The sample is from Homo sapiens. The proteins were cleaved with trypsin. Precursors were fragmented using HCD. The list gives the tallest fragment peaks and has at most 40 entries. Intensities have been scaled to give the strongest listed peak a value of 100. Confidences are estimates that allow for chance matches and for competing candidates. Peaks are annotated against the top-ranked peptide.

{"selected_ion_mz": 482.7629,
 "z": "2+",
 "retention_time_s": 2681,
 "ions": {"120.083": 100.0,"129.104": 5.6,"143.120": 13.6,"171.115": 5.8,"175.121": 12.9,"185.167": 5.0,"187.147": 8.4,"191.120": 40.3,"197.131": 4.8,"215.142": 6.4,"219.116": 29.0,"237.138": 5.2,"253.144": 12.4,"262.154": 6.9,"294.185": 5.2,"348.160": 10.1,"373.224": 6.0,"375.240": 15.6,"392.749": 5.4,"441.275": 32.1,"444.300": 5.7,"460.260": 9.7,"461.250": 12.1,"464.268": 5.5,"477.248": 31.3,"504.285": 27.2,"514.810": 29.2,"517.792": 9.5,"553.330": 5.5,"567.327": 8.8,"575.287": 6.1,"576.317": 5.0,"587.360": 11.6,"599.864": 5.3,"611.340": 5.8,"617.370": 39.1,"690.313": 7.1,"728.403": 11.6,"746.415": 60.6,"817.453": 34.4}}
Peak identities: imm(F) (120.083) | y6 (746.415) | a2 (191.120) | y5 (617.370) | y7 (817.453) | b2 (219.116) | y4 (504.285) | y3 (375.240) | y1 (175.121) | b4 (461.250) | y6-H2O (728.403) | b3 (348.160) | y2 (262.154)
Peptide matches: {"FAQ(deam)LELSR": "almost certain"}
Modified residues: deamidation on Q3
Molecular formula: C43H69N11O14
Error: +9.0 ppm
Matched intensity: 60%
Observed mass: 963.511 Da